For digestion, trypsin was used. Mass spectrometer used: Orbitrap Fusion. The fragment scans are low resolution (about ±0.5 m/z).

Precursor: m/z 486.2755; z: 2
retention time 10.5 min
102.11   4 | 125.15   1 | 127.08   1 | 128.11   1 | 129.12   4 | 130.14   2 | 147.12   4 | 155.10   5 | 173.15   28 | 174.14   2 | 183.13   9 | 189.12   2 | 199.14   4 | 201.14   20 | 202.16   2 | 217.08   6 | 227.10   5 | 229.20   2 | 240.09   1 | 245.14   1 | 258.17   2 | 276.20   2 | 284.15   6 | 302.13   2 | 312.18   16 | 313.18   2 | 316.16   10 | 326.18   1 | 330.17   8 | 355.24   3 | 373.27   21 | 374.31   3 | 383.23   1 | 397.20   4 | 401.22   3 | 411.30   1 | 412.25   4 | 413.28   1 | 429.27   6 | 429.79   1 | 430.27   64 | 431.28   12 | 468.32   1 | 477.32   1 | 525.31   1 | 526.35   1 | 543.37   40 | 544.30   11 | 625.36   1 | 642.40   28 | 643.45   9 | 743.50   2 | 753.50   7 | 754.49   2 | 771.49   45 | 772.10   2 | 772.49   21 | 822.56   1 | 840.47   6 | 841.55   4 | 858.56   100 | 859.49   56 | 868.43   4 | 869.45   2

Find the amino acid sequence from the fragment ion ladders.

The precursor has m/z 486.2755 and charge 2+, which gives a neutral mass of 970.536 Da.

y series | from C-terminus | start H2O + H+ (19.018):
y1 147.12: +128.10 = K/Q
y2 276.20: +129.08 = E
y3 373.27: +97.07 = P
y4 430.27: +57.00 = G
y5 543.37: +113.10 = L/I
y6 642.40: +99.03 = V
y7 771.49: +129.09 = E
y8 858.56: +87.07 = S
MH+ exceeds the last y ion by 112.98, corresponding to L/I

Series: b; read from: N-terminus; start: a proton (1.007):
b2 201.14: +200.13 = a mass that would fit A + E, or L/I + S, or T + V
b3 330.17: +129.03 = E
b4 429.27: +99.10 = V

Calculated mass 970.534 Da; matched peptide ISEVIGPEK. Telling L from I or K from Q takes more than these masses.

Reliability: near certain
Fragment matches: 858.56 = y_8 | 430.27 = y_4 | 859.49 = y_8 isotope | 771.49 = y_7 | 543.37 = y_5 | 642.40 = y_6 | 173.15 = a_2 | 373.27 = y_3 | 201.14 = b_2 | 312.18 = b_3-H2O | 431.28 = y_4 isotope | 544.30 = y_5 isotope | 643.45 = y_6 isotope | 183.13 = b_2-H2O | 330.17 = b_3 | 753.50 = y_7-H2O | 429.27 = b_4 | 840.47 = y_8-H2O | 147.12 = y_1 | 129.12 = y_1-H2O | 401.22 = a_4 | 374.31 = y_3 isotope | 355.24 = y_3-H2O | 276.20 = y_2